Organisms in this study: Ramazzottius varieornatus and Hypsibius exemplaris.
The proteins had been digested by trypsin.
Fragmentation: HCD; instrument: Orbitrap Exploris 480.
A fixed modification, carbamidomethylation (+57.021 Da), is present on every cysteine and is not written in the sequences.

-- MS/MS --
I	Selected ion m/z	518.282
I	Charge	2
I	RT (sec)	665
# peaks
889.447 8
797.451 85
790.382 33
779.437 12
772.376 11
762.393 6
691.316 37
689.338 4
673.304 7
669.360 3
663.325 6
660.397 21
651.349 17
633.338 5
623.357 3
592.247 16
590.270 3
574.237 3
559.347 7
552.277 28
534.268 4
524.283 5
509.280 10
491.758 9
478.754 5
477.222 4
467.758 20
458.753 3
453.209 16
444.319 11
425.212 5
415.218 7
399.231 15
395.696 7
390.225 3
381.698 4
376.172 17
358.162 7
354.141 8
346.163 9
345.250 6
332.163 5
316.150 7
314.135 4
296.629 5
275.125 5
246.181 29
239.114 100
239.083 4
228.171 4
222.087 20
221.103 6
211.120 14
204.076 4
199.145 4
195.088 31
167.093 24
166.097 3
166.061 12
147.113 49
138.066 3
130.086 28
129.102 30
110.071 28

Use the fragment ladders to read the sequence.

The precursor sits at m/z 518.282 with charge 2+, so the neutral mass is 1034.549 Da.

y series | from C-terminus | start H2O + H+ (19.018):
y1 147.113: +128.095 = K
y2 246.181: +99.068 = V
y3 345.250: +99.069 = V
y4 444.319: +99.069 = V
y5 559.347: +115.028 = D
y6 660.397: +101.050 = T
y7 797.451: +137.054 = H
What remains between the final y ion and the whole peptide (MH+)? 238.11 = a gap, perhaps H + T

Reading from the N-terminal end, the b series starts at a proton (1.007):
b2 239.114: +238.107 = a gap, perhaps H + T
b3 376.172: +137.058 = H
b4 477.222: +101.050 = T
b5 592.247: +115.025 = D
b6 691.316: +99.069 = V
b7 790.382: +99.066 = V
b8 889.447: +99.065 = V
Remainder from the last b ion to MH+ minus water: 128.10 = K

Combined: {238.107}HTDVVVK. These steps give only the mass of each gap.

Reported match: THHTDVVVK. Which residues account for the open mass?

238.107 Da is TH, whose residues add up to 238.107.
Whole peptide: calculated 1034.551 Da, measured 1034.549.

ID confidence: 0.99
Peak annotations:
110.071,imm(H)
129.102,y_1-18
130.086,y_1-17
147.113,y_1
199.145,int(VV)
211.120,a_2
221.103,b_2-18
228.171,y_2-18
239.114,b_2
246.181,y_2
275.125,int(HH)
296.629,b_5^2
316.150,int(TDV)
345.250,y_3
346.163,b_6^2
354.141,int(HTD)
358.162,b_3-18
376.172,b_3
390.225,y_7-18^2
395.696,b_7^2
399.231,y_7^2
415.218,int(TDVV)
444.319,y_4
453.209,int(HTDV)
458.753,y_8-18^2
467.758,y_8^2
477.222,b_4
509.280,precursor-18^2
559.347,y_5
574.237,b_5-18
592.247,b_5
660.397,y_6
663.325,a_6
673.304,b_6-18
691.316,b_6
762.393,a_7
772.376,b_7-18
779.437,y_7-18
790.382,b_7
797.451,y_7
889.447,b_8